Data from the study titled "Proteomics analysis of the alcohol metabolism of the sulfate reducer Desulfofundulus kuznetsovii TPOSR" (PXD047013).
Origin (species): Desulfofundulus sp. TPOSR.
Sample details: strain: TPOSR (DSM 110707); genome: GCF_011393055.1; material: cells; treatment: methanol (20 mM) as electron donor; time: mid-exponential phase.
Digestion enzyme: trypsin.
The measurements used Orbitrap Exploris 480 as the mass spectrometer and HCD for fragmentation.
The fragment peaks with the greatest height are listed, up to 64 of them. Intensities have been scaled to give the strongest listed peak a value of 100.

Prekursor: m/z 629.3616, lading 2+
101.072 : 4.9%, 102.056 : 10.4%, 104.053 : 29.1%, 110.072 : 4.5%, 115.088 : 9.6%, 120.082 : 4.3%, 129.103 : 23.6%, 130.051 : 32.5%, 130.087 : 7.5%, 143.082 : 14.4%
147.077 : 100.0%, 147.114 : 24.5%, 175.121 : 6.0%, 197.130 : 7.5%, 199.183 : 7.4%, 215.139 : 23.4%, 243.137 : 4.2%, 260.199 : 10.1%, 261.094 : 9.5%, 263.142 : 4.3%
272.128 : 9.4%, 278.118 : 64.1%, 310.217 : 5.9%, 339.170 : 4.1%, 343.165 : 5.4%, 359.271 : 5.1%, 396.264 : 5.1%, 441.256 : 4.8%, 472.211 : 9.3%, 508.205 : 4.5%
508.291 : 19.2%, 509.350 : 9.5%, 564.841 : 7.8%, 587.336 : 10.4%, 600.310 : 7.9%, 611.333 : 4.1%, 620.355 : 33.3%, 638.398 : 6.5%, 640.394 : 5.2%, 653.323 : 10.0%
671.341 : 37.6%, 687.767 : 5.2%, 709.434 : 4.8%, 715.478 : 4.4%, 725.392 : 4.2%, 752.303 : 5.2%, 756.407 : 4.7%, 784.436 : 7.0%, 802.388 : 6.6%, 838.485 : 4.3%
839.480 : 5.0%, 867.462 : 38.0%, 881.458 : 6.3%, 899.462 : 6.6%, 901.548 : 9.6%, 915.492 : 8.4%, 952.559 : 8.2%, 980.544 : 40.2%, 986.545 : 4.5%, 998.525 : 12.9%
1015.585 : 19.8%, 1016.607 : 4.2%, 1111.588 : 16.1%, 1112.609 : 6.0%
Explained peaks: 671.341 = b6, 620.355 = prec-H2O²⁺, 147.114 = y1, 129.103 = y1-H2O, 215.139 = a2, 1015.585 = y9, 508.291 = y9²⁺, 998.525 = b9, 102.056 = a1, 260.199 = y2, 653.323 = b6-H2O, 901.548 = y8, 564.841 = y10²⁺, 130.087 = y1-NH3, 784.436 = b7, 899.462 = b8, 881.458 = b8-H2O, 359.271 = y3, 715.478 = y6, 243.137 = b2, 339.170 = b3-H2O
Proposed peptide: ELNGEKIDVIK [0.99]
Mods: none | Elemental formula: C55H96N14O19 | Mass error: +8.8 ppm | Explained intensity: 34% | Observed mass: 1256.709 Da | Peptide ends: one end was not made by the enzyme | Order not shown by the fragments: G4-E5